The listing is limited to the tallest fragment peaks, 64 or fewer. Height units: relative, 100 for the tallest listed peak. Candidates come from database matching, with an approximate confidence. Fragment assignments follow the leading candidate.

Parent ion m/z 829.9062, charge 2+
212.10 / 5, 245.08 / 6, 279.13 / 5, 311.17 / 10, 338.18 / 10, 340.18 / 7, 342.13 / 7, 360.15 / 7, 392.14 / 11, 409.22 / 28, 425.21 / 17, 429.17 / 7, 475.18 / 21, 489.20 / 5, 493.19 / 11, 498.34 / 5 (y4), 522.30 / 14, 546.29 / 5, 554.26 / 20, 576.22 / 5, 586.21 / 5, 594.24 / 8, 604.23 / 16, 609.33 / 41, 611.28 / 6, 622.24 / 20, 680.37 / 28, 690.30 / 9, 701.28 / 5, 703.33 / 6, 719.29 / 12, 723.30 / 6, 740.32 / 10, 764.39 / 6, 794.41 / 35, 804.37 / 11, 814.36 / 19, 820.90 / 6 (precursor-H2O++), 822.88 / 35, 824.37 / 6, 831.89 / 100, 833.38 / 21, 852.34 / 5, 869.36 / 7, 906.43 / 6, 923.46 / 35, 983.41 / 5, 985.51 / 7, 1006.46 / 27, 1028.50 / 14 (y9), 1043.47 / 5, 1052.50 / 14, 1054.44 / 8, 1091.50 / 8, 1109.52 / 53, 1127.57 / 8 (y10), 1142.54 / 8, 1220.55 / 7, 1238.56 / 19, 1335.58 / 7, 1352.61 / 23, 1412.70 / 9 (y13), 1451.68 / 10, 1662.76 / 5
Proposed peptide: M[Oxidation]VN[Deamidated]GLVDEDGNPLLR (low, 55%); something unlisted (low, 45%)

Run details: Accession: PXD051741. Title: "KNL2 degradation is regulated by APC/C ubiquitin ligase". Organism: Arabidopsis thaliana. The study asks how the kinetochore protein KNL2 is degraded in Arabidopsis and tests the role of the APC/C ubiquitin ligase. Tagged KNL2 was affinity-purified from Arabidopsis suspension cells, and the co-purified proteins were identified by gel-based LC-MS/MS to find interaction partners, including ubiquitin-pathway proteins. Conditions of this sample: extract: IgG bead affinity purification, in-gel tryptic digest. For digestion, trypsin was used. Source instrument: maXis.